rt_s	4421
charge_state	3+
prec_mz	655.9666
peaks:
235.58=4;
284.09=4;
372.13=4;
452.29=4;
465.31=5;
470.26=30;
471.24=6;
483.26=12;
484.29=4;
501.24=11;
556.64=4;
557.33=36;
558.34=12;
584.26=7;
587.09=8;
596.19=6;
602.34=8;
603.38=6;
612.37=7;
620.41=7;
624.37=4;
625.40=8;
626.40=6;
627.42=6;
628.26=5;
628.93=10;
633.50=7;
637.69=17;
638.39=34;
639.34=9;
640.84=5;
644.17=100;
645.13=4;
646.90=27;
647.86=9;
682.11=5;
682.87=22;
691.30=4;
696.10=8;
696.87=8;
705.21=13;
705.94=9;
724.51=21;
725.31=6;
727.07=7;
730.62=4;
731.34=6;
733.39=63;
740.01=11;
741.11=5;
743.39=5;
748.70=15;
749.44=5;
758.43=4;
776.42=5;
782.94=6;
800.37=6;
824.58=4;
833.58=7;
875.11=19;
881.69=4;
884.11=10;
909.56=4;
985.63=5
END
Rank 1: AQTTVTC[Propionamide]M[Oxidation]ENGWSPTPR (75%); or anything else (25%)
Observed mass: 1964.878 Da
Annotation: 733.39 y12 2+ | 557.33 y5 | 470.26 y4 | 682.87 y11 2+ | 724.51 y12-H2O 2+ | 875.11 y15-H2O 2+ | 748.70 b13 2+ | 705.21 b12 2+ | 483.26 b5-H2O | 558.34 y5 13C | 501.24 b5 | 740.01 b13-H2O 2+ | 884.11 y15 2+ | 602.34 b6 | 612.37 b11 2+ | 833.58 y14 2+ | 782.94 y13 2+ | 471.24 y4 13C | 800.37 y7 | 776.42 b7 | 743.39 y6 | 284.09 b3-NH3 | 758.43 b7-H2O | 452.29 y4-H2O

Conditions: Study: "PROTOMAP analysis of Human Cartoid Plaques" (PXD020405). Taxonomy: Homo sapiens. Recorded for this sample: material: carotid atherosclerotic plaque tissue; clinical group: carotid atherosclerosis; method: SDS-PAGE in-gel tryptic digest, label-free LC-MS/MS; fraction: gel band 2. Digestion of the proteins employed trypsin. Fragmentation was carried out by CID. Low-resolution MS/MS; allow 0.5 m/z on fragment masses.